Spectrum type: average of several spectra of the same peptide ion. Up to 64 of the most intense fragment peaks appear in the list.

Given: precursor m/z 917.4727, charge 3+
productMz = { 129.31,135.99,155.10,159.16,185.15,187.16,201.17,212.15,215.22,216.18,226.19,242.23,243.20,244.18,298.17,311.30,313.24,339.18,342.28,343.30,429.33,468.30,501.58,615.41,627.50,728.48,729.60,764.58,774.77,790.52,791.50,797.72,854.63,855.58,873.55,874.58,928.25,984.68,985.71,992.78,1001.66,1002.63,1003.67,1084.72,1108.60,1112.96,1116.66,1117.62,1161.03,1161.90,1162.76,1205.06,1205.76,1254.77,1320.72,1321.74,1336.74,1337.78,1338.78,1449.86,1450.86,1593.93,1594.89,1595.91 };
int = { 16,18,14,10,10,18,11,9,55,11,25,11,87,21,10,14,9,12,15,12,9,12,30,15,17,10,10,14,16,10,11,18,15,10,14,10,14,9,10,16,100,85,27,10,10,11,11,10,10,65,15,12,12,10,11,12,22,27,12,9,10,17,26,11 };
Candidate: LEVSPGAIEFLGSLGYDPN[+0.9840]YGARPVK
ID confidence: 99%
Intensity explained: 47%; Stretches of unproven order: L1-E2, P5-G6, A7-I8, G12-S13, G15-D17, P18-N19, G21-R23, P24-K26
Peaks accounted for:
215.22,a2
243.20,b2
342.28,b3
343.30,y3
429.33,b4
627.50,y6
790.52,y7
854.63,y16++
928.25,y17++
992.78,y18++
1002.63,y9
1003.67,y9 iso1
1084.72,y20++
1161.90,y22++
1205.06,y23++ or b23++
1254.77,y24++
1320.72,y12-NH3
1321.74,y12-NH3 iso1
1337.78,y12
1338.78,y12 iso1
1450.86,y13
1594.89,y15
1595.91,y15 iso1

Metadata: The sample under study is from Zea mays. Peptide fragmentation: HCD. Fragment m/z values are accurate only to about 0.5.